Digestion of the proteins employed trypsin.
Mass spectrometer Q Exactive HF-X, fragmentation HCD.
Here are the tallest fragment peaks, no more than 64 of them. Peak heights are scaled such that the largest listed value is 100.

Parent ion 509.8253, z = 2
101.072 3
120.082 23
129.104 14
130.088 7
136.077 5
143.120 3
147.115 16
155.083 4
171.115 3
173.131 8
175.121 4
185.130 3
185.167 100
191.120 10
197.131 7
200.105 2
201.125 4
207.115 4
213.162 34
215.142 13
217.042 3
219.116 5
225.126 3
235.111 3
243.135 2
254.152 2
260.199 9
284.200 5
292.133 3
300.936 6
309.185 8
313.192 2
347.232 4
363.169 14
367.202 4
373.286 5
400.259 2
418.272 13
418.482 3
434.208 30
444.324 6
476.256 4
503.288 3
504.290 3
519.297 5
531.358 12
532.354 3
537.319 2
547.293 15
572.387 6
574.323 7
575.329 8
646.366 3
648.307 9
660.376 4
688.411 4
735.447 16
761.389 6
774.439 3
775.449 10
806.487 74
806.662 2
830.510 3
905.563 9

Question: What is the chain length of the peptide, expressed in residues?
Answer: It contains 9 residues.

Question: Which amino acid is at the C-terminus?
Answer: Lysine, K.

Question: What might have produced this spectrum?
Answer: LVAYQAILK, 0.99

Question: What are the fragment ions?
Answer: 185.167 is a2, 806.487 is y7, 213.162 is b2, 434.208 is int AYQA, 147.115 is y1, 735.447 is y6, 363.169 is int AYQ, 129.104 is y1-H2O, 260.199 is y2, 905.563 is y8, 575.329 is b5, 130.088 is y1-NH3, 444.324 is y4, 572.387 is y5, 136.077 is Imm-Y, 373.286 is y3, 284.200 is b3, 207.115 is int AY-CO, 476.256 is int YQAI, 185.130 is int AI, 292.133 is int YQ, 646.366 is b6, 143.120 is int VA-CO, 101.072 is Imm-Q, 235.111 is int AY, 171.115 is int VA, 313.192 is int QAI, 200.105 is int QA